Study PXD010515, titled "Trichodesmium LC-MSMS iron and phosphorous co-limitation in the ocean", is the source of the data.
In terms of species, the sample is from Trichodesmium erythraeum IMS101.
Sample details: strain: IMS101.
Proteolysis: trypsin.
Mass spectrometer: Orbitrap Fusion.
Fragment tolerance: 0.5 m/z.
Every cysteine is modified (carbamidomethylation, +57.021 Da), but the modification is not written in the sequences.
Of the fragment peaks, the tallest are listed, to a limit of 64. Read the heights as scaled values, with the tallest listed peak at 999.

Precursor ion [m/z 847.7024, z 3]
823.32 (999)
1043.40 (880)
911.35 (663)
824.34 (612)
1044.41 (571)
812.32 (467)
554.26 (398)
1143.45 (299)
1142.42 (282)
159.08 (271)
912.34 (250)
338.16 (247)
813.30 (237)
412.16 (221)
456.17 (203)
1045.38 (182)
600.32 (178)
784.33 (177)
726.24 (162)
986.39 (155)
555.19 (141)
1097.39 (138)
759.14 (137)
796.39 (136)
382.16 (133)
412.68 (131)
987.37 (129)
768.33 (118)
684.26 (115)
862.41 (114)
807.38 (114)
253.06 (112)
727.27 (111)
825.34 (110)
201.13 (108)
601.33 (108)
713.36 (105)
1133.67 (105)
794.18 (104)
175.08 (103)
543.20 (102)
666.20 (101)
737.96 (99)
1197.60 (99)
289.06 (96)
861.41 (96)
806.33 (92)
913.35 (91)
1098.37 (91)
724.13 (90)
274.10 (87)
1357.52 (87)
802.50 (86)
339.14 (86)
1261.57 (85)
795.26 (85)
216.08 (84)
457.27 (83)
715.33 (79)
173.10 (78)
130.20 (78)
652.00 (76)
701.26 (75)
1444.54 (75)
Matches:
1. DHESSQQVWSSQVGYPGDSEYR, probability 99%
Modifications: none | Precursor error: +0.5 ppm | Matched intensity: 68% | Bonds covered: 15 of 21 | Protein match: Glycoside hydrolase, family 57 (Tery_0045, Q11AB3) | Taxon: Trichodesmium erythraeum | Measured neutral mass: 2540.085 Da | Residues whose order the peaks leave open: D1-H2, S4-Q6, S11-Q12, G17-D18, S19-E20
Identified fragments: 159.08 (imm W), 175.08 (y1), 253.06 (b2), 338.16 (y2), 382.16 (b3), 412.16 (y7++), 456.17 (b8++), 554.26 (y4), 555.19 (y4 isotope), 666.20 (b6-H2O), 684.26 (b6), 726.24 (y6), 784.33 (a7), 794.18 (b7-H2O), 806.33 (y7-NH3), 812.32 (b7), 813.30 (b7 isotope), 823.32 (y7), 824.34 (y7 isotope), 911.35 (b8), 912.34 (b8 isotope), 986.39 (y8), 1043.40 (y9), 1044.41 (y9 isotope), 1097.39 (b9), 1098.37 (b9 isotope), 1142.42 (y10), 1357.52 (y12), 1444.54 (y13)